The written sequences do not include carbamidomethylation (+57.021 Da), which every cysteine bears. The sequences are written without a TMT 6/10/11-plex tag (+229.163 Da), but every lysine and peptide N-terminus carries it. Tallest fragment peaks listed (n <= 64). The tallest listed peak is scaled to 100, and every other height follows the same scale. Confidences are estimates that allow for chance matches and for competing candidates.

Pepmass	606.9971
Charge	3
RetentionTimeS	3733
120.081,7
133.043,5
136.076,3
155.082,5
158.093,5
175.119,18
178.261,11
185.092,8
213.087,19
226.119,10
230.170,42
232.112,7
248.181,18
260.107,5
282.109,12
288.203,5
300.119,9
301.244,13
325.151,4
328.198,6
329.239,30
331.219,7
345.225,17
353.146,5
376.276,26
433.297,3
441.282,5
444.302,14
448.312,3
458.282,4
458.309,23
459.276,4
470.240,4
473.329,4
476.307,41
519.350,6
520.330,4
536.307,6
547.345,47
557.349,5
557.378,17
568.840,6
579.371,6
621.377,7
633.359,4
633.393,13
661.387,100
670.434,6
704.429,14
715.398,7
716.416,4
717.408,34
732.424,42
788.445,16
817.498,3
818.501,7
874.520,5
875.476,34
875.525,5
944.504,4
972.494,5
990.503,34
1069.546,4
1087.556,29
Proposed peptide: VFANAPDSACVIGLR
Confidence: high
Not ruled out: none found
Modifications: only the fixed ones | Molecular formula: C77[13C]4H132N21[15N]O23S | Calculated monoisotopic mass: 1817.9661 Da | Precursor error: +1.9 ppm | Intensity explained: 78% | Bonds covered: 14 of 14 | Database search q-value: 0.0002 | Precursor neutral mass: 1817.969 Da
Marked peaks: 120.081 = imm. F; 133.043 = imm. C(cam); 158.093 = y1-NH3; 175.119 = y1; 185.092 = int. PD-CO; 213.087 = int. PD; 230.170 = cleaved tag; 232.112 = int. CV-CO; 260.107 = int. CV; 282.109 = int. PDS-H2O; 288.203 = y2; 300.119 = int. PDS; 301.244 = a1; 328.198 = y3-NH3; 329.239 = b1; 345.225 = y3; 441.282 = y4-NH3; 448.312 = a2; 458.309 = y4; 476.307 = b2; 519.350 = a3; 547.345 = b3; 557.378 = y5; 633.393 = a4; 661.387 = b4; 704.429 = a5; 715.398 = b5-NH3; 717.408 = y6; 732.424 = b5; 788.445 = y7; 875.476 = y8; 944.504 = b7; 972.494 = y9-H2O; 990.503 = y9; 1069.546 = y10-H2O; 1087.556 = y10

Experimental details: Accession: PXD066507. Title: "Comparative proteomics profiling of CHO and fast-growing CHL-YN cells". The sample analysed here came from Cricetulus griseus. Sample conditions: tmt channels: CHO-K1-IgG cells, CHL-YN-IgG cells, lung tissue (triplicates); fraction: 12. Proteolysis: trypsin. Fragmentation by HCD; spectra measured on Orbitrap Fusion Lumos.